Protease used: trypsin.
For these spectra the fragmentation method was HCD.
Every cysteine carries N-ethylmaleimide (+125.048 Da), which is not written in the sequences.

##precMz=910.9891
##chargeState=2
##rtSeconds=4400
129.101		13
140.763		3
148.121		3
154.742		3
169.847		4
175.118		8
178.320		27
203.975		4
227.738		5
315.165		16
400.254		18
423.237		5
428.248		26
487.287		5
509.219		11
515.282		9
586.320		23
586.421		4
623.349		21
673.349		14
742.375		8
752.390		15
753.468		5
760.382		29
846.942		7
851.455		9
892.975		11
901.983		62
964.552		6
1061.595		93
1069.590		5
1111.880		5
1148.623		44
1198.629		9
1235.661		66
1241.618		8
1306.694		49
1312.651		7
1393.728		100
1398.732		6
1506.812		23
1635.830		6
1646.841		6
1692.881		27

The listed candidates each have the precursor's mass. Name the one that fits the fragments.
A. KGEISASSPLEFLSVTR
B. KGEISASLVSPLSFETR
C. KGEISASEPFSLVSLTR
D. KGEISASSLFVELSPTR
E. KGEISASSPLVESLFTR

Option E. Matched b and y ions by option: 19 for A, 17 for B, 15 for C, 17 for D and 25 for E.

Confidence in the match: confident, 99%
Marked peaks:
  175.118 y(1)
  315.165 b(3)
  400.254 a(4)
  423.237 y(3)
  428.248 b(4)
  487.287 a(5)
  515.282 b(5)
  586.320 b(6)
  623.349 y(5)
  673.349 b(7)
  742.375 b(8)-18
  752.390 y(6)
  760.382 b(8)
  846.942 y(16)^2
  851.455 y(7)
  901.983 precursor-18^2
  964.552 y(8)
  1061.595 y(9)
  1069.590 b(11)
  1148.623 y(10)
  1198.629 b(12)
  1235.661 y(11)
  1306.694 y(12)
  1393.728 y(13)
  1398.732 b(14)
  1506.812 y(14)
  1635.830 y(15)
  1646.841 b(16)
  1692.881 y(16)